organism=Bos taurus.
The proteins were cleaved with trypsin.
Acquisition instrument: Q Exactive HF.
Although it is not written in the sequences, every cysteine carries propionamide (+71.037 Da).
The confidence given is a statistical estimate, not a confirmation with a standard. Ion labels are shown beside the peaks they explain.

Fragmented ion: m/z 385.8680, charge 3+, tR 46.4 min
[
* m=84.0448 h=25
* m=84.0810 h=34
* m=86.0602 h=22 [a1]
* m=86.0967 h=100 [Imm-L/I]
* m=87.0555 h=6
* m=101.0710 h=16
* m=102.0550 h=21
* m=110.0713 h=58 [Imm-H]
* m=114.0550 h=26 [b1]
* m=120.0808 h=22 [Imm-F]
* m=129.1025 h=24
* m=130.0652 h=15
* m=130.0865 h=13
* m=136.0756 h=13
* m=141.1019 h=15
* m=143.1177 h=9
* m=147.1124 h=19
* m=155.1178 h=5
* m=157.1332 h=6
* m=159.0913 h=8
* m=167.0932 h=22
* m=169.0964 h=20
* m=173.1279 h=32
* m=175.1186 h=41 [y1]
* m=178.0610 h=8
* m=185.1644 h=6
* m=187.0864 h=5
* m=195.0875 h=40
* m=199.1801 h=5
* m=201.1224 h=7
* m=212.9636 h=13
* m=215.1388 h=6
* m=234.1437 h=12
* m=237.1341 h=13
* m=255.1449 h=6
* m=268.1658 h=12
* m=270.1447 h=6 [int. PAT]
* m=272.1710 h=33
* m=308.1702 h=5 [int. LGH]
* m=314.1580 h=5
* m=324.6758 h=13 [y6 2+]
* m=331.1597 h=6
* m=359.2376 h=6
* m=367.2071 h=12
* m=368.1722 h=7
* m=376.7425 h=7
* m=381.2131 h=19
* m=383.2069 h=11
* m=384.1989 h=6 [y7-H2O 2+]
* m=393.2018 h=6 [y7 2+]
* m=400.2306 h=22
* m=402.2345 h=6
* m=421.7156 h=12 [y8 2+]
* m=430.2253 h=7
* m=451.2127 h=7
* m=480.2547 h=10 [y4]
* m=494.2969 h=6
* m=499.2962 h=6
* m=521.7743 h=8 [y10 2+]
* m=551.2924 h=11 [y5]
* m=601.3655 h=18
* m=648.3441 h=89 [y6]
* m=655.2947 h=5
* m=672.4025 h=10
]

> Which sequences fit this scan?
[Acetyl]-ASLGHPATFGR [0.99]

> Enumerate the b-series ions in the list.
b1.

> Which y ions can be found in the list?
y1, y4, y5, y6, y7, y8 and y10.